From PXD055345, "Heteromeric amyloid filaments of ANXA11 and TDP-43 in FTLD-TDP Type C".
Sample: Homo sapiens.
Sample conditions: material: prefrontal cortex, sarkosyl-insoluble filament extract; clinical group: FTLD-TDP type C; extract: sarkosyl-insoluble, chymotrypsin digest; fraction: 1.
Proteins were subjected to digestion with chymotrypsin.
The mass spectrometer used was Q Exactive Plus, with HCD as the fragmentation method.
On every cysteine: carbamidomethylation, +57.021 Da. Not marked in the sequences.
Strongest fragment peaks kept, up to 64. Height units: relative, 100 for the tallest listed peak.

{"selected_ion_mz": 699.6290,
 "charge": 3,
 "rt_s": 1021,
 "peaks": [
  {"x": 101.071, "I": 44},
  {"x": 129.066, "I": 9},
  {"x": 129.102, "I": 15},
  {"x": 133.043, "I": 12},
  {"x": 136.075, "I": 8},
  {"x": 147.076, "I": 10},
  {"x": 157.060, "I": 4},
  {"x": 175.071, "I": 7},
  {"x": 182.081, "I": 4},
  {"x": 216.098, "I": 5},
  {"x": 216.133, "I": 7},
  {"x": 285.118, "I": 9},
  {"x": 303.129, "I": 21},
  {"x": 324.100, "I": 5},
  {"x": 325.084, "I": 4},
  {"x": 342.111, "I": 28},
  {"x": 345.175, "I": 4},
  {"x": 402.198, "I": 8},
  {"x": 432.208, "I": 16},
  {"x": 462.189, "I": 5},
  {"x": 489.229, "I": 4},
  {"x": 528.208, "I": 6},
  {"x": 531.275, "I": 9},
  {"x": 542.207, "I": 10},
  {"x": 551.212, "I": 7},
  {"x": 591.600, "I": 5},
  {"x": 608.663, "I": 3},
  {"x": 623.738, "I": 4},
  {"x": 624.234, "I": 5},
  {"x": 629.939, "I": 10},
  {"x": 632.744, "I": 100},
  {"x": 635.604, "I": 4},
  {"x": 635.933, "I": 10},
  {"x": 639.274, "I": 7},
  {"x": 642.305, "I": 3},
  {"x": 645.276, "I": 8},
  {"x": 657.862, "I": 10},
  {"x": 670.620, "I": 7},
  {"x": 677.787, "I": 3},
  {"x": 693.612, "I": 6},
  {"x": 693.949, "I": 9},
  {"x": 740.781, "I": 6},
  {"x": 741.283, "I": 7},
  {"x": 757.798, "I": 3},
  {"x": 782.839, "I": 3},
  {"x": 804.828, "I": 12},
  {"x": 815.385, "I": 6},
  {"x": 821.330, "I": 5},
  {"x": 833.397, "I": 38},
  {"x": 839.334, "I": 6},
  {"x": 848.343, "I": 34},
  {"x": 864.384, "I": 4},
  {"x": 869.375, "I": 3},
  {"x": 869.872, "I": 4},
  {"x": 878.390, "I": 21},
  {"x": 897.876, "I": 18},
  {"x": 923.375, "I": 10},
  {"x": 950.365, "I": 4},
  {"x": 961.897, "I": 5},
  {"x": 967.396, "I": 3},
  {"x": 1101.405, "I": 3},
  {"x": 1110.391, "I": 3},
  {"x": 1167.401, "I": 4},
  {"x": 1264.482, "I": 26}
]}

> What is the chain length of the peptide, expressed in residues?
Its length is 18 residues.

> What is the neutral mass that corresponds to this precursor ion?
2095.865 Da, where the mass equals 3 times (m/z − 1.00728).

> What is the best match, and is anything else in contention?
SSQVSKTDPGCEERGHCY (0.99)

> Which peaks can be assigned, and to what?
101.071	imm(Q)
133.043	imm(C(cam))
136.075	imm(Y)
147.076	a2
157.060	b2-H2O
175.071	b2
182.081	y1
216.098	internal SQ
216.133	internal SK
285.118	b3-H2O
303.129	b3
324.100	y2-H2O
342.111	y2
345.175	internal KTD
402.198	b4
432.208	internal SKTD
489.229	b5
623.738	y10-H2O²⁺
624.234	y10-NH3²⁺
632.744	y10²⁺
670.620	y17³⁺
693.949	precursor-NH3³⁺
740.781	y12²⁺
741.283	y12²⁺ 13C
804.828	y13²⁺
815.385	b8-H2O
821.330	y6
833.397	b8
839.334	y14-H2O²⁺
848.343	y14²⁺
869.375	b16-H2O²⁺
869.872	b16-NH3²⁺
878.390	b16²⁺
897.876	y15²⁺
950.365	y7
961.897	y16²⁺
1264.482	y10